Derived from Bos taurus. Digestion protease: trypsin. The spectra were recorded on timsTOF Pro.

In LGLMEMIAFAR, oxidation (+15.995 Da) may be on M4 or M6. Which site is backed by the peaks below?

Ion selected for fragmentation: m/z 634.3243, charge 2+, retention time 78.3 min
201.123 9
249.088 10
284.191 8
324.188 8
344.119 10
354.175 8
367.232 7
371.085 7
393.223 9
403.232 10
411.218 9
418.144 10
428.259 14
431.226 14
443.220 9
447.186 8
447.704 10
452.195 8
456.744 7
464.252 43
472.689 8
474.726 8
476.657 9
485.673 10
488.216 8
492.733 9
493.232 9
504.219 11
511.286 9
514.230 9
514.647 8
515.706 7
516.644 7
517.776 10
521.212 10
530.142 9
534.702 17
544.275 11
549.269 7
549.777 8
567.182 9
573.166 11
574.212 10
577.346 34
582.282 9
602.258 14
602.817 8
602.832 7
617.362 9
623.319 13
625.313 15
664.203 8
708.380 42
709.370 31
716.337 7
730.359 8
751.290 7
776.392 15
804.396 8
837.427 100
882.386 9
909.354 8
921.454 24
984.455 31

The observation of b4+ at 431.226, y6+ at 708.380 and y7+ at 837.427 is consistent with M4 and inconsistent with M6. The position is M4, as in LGLM[+15.9949]EMIAFAR.

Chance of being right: 0.99
Marked peaks: y7+ (837.43); y4+ (464.25); y6+ (708.38); y5+ (577.35); y8+ (984.46); precursor-H2O++ (625.31); b4+ (431.23); a4+ (403.23); y8++ iso1 (493.23); y3+ (393.22); y8++ (492.73); b3+ (284.19); b7+ (804.40); GLM[+15.9949]E internal (447.19); y9++ (549.27); b4-CH4SO+ (367.23)